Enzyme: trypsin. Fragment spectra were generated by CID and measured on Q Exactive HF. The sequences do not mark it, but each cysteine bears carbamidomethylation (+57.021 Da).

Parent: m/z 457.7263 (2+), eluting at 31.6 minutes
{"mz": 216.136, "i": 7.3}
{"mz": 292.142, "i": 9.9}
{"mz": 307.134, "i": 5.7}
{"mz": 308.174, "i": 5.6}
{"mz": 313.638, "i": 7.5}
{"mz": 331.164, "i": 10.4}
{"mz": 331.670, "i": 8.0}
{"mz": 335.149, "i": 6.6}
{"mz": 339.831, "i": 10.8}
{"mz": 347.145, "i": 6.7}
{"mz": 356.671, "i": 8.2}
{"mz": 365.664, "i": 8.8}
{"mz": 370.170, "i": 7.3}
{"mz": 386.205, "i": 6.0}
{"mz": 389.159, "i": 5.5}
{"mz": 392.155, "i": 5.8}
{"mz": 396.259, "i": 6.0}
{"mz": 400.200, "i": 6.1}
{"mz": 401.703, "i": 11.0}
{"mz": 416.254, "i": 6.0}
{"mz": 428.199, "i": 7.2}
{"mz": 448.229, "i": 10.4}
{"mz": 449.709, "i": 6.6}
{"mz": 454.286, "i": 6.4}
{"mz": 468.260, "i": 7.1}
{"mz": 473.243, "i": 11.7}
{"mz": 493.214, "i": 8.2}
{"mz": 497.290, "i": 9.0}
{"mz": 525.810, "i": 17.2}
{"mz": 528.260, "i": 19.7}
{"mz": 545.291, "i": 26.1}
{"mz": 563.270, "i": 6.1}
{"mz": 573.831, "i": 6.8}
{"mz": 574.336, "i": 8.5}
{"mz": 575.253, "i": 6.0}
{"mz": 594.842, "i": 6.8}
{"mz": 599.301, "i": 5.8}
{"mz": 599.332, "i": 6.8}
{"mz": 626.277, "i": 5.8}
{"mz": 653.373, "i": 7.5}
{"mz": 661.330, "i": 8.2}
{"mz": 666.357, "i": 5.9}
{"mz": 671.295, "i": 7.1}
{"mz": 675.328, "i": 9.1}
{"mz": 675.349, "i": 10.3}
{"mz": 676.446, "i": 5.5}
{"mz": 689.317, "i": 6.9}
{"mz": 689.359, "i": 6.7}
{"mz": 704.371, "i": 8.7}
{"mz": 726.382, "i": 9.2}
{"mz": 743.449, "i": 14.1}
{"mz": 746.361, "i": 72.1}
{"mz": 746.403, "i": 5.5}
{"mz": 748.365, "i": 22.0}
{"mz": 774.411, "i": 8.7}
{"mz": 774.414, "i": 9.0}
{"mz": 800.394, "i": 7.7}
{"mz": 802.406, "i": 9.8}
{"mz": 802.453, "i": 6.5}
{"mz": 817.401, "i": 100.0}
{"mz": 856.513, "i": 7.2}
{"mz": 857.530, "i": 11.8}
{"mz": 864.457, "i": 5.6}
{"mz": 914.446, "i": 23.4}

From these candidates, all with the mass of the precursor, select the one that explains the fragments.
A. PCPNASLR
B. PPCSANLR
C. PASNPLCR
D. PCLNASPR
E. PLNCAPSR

PASNPLCR (C). Matching b and y ions: 1 for A, 1 for B, 6 for C, 1 for D and 1 for E.

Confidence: 98%
Annotated peaks: 335.149 is y2, 370.170 is b4, 400.200 is y7-H2O++, 448.229 is y3, 528.260 is y4-NH3, 545.291 is y4, 746.361 is y6, 817.401 is y7, 914.446 is prec